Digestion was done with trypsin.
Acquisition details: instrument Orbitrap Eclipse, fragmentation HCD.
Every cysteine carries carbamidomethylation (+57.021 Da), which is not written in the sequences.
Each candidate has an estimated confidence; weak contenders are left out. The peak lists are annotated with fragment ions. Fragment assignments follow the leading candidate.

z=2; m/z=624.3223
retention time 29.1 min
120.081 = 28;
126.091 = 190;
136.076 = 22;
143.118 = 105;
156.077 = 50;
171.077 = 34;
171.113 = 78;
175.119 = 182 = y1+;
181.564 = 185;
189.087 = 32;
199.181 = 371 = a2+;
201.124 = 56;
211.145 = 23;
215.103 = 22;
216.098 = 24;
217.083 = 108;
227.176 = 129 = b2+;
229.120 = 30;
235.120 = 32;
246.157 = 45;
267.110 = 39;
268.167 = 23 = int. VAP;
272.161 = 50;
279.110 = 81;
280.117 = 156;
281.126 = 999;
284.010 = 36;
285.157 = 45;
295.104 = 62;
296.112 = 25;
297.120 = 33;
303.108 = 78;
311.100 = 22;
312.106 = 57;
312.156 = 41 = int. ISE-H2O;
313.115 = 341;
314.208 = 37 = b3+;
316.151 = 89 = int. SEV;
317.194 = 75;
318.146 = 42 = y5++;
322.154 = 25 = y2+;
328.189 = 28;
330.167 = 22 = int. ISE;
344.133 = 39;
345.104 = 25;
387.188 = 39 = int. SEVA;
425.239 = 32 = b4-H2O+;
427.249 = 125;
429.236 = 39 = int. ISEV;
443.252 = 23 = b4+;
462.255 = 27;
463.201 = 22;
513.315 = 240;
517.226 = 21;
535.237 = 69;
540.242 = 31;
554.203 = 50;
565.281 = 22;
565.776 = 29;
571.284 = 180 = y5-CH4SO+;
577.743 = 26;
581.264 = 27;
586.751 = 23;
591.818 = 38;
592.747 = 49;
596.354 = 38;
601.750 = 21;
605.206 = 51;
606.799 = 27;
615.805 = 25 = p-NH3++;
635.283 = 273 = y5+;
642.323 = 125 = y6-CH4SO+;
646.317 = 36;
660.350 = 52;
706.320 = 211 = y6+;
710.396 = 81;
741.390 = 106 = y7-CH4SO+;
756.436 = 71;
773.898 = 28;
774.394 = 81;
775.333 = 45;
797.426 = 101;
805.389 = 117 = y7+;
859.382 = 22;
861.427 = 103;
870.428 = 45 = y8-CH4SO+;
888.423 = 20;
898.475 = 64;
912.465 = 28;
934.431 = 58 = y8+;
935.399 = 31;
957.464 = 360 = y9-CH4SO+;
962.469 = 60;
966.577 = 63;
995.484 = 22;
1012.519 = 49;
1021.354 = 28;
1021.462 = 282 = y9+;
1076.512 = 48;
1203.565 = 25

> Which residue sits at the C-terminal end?
Arginine [R].

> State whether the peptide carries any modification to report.
Yes (oxidation on M10).

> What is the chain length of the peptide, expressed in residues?
The peptide has 11 residues.

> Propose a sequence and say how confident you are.
1. LISEVAPSEM(ox)R (99%)

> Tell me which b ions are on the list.
b2, b3 and b4.